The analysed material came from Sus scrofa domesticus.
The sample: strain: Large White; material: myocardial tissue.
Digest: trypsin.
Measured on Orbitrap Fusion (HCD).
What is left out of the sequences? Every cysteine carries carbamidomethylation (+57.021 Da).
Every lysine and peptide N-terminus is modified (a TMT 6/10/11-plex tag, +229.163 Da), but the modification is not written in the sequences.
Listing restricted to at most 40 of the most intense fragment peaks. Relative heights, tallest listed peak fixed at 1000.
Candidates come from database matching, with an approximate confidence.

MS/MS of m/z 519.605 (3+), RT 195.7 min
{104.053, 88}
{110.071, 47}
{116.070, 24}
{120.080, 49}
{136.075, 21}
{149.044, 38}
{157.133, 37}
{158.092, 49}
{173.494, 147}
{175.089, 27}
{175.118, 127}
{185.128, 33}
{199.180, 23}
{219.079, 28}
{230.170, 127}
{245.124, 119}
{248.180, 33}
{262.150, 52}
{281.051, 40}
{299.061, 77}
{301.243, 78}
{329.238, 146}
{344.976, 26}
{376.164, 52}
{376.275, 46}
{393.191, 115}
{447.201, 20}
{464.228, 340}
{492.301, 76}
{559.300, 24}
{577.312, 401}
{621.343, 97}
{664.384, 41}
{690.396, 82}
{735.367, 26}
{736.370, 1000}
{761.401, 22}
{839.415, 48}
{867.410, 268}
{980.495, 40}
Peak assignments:
y1 +R	175.12
y2 +S	262.15
y3 +M	393.19
y4 +A	464.23
y5 +L	577.31
y6 +I	690.40
b1 +V	329.24
b2 +Y	492.30
b3 +E	621.34
b4 +D	736.37
b5 +M	867.41
b6 +I	980.50
y1-NH3	158.09
y2-NH3	245.12
y3-NH3	376.16
y4-NH3	447.20
y5-H2O	559.30
a1	301.24
a5	839.42
internal LA-CO	157.13
internal LA	185.13
internal MS	219.08
immonium M	104.05
immonium Y	136.08
whole tag	230.17
Leading candidate: VYEDMILAMSR
Reliability: 99%
Next best: n/a
Modified residues: only the fixed ones; Formula: C65[13C]4H114N15[15N]O20S2; Calculated monoisotopic mass: 1555.7941 Da; Bonds covered: 10 of 10; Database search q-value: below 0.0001